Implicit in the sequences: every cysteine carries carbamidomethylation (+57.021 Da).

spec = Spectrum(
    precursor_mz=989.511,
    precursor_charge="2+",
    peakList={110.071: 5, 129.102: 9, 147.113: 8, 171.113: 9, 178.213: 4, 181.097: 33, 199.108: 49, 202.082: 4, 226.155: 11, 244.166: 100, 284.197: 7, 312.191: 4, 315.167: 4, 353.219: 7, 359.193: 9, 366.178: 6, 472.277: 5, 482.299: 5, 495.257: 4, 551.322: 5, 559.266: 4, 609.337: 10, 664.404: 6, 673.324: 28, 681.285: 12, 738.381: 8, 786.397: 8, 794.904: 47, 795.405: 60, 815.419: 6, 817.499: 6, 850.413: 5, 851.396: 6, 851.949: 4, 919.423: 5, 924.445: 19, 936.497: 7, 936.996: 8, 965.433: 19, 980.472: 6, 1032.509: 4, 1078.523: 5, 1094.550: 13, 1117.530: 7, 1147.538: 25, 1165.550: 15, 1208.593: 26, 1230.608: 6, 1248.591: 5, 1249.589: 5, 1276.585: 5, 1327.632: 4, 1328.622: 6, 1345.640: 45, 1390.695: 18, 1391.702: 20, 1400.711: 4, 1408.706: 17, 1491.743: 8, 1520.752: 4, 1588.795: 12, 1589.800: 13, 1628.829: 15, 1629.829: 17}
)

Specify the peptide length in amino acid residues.
Its length is 18 residues.

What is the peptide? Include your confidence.
  [Acetyl]-IGLPM[Oxidation]SINGIGEEHIDPK | 0.90

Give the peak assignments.
- y1, 147.113
- y2, 244.166
- y3, 359.193
- y4, 472.277
- y5, 609.337
- y6, 738.381
- y8, 924.445
- y10, 1094.550
- y11, 1208.593
- y13, 1408.706
- y1-H2O, 129.102
- y2-H2O, 226.155
- y13-H2O, 1390.695
- y14-CH4SO, 1491.743
- y15-CH4SO, 1588.795
- internal SIN, 315.167
- internal HID, 366.178
- H immonium, 110.071
- y13-H2O iso1, 1391.702
- y15-CH4SO iso1, 1589.800

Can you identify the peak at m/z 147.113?
m/z 147.113 = y1; the last residue (K), charge 1+.

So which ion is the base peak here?
The peak at m/z 244.166 belongs to y2, i.e. the last 2 residues (PK), charge 1+.